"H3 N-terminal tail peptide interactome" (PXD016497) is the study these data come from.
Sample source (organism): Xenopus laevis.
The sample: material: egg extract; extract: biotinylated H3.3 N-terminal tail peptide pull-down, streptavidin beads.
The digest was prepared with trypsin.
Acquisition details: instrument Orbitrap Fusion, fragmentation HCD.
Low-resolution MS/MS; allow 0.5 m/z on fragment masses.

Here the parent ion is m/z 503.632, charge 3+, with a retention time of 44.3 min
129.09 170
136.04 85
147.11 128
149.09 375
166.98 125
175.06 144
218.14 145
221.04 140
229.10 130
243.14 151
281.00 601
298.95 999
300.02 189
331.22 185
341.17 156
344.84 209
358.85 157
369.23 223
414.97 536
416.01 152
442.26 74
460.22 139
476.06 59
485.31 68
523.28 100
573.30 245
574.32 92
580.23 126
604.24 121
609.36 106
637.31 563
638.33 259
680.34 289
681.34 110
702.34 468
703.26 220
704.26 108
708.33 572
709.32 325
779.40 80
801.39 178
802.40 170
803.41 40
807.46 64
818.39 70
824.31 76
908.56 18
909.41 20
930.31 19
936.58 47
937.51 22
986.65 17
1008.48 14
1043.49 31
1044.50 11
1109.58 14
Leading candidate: RLVPGGGAVEIELAK
Assignment confidence: 0.99
Other candidates: n/a
Chemical formula: C67H117N19O20 | Monoisotopic mass: 1507.8722 Da | Intensity explained: 47% | Bond coverage: 13 of 14 | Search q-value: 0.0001 | Residues whose order the peaks leave open: R1-L2
Marked peaks:
129.09 170 a1+ or y1-H2O+
136.04 85 b2++
147.11 128 y1+
149.09 375 ?
166.98 125 ?
175.06 144 ?
218.14 145 y2+
221.04 140 ?
229.10 130 ?
243.14 151 ?
281.00 601 ?
298.95 999 ?
300.02 189 ?
331.22 185 y3+
341.17 156 a3+
344.84 209 ?
358.85 157 ?
369.23 223 b3+
414.97 536 ?
416.01 152 ?
442.26 74 y4-H2O+
460.22 139 y4+
476.06 59 ?
485.31 68 ?
523.28 100 b5+
573.30 245 y5+
574.32 92 y5+ iso1
580.23 126 b6+
604.24 121 ?
609.36 106 ?
637.31 563 b7+
638.33 259 b7+ iso1
680.34 289 ?
681.34 110 ?
702.34 468 y6+
703.26 220 y6+ iso1
704.26 108 ?
708.33 572 b8+
709.32 325 b8+ iso1
779.40 80 a9+
801.39 178 y7+
802.40 170 ?
803.41 40 ?
807.46 64 b9+
818.39 70 ?
824.31 76 ?
908.56 18 ?
909.41 20 ?
930.31 19 ?
936.58 47 b10+
937.51 22 b10+ iso1
986.65 17 ?
1008.48 14 ?
1043.49 31 y11+
1044.50 11 y11+ iso1
1109.58 14 ?